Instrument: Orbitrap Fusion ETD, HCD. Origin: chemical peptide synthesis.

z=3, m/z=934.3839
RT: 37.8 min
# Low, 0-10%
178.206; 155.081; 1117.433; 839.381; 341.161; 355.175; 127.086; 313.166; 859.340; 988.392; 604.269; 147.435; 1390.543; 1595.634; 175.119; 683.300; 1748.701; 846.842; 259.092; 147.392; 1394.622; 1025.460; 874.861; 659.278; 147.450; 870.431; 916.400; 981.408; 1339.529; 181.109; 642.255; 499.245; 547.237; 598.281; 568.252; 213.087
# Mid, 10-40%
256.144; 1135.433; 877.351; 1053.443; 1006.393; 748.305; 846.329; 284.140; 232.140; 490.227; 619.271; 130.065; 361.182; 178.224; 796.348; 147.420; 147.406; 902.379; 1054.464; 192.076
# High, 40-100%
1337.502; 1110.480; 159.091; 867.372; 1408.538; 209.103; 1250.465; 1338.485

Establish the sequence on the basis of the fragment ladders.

Precursor (3+) at m/z 934.3839: neutral mass 2800.130 Da.

y series, C-terminal end first, starting from the mass of water plus a proton (19.018):
y1 175.119: +156.101 = R
y2 232.140: +57.021 = G
y3 361.182: +129.042 = E
y4 490.227: +129.045 = E
y5 619.271: +129.044 = E
y6 748.305: +129.034 = E
y7 877.351: +129.046 = E
y8 1006.393: +129.042 = E
y9 1135.433: +129.040 = E
y10 1250.465: +115.032 = D
y11 1337.502: +87.037 = S
y12 1408.538: +71.036 = A
y ion 1748.701: +340.163 = a gap, left open
From the last y ion to the whole peptide (MH+): 1052.44 = a gap, left open

Stepping through the b ions from the N-terminus, beginning from a proton (1.007):
b2 209.103: +208.096 = a gap consistent with A + H
b ion 568.252: +359.149 = a gap, left open
b ion 796.348: +228.096 = a gap consistent with D + L/I, or E + V, or M + P, or N + N
b ion 867.372: +71.024 = A
b ion 1053.443: +186.071 = W
b ion 1110.480: +57.037 = G

b 1110.480 plus y 1408.538 differs from the neutral mass plus two protons by 283.13 = a gap consistent with P + W

Sequence with mass gaps: <208.096><359.149><228.096>AWG<283.13>ASDEEEEEEEGR.

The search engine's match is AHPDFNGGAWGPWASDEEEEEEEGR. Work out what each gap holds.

208.096 Da is AH, whose residues add up to 208.096.
359.149 Da is PDF, whose residues add up to 359.148.
228.096 Da is NGG, whose residues add up to 228.086.
283.13 Da is PW, whose residues add up to 283.132.
The whole peptide comes to 2800.127 Da, against 2800.130 measured.

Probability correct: 0.99
What each peak is: 127.086 -> internal GP-28, 155.081 -> internal GP, 159.091 -> W immonium, 175.119 -> y1, 181.109 -> a2, 209.103 -> b2, 213.087 -> internal PD, 232.140 -> y2, 256.144 -> internal PW-28, 259.092 -> internal EE, 284.140 -> internal PW, 341.161 -> internal WGP, 355.175 -> internal PWA, 361.182 -> y3, 490.227 -> y4, 547.237 -> b11-17(2+), 568.252 -> b5, 604.269 -> b12(2+), 619.271 -> y5, 748.305 -> y6, 796.348 -> b8, 839.381 -> a9, 846.329 -> y14(2+), 846.842 -> y14(2+)+i, 859.340 -> y7-18, 867.372 -> b9, 874.861 -> y15(2+), 877.351 -> y7, 988.392 -> y8-18, 1006.393 -> y8, 1025.460 -> a10, 1053.443 -> b10, 1054.464 -> b10+i, 1110.480 -> b11, 1117.433 -> y20(2+), 1135.433 -> y9, 1250.465 -> y10, 1337.502 -> y11, 1338.485 -> y11+i, 1390.543 -> y12-18, 1408.538 -> y12, 1748.701 -> y15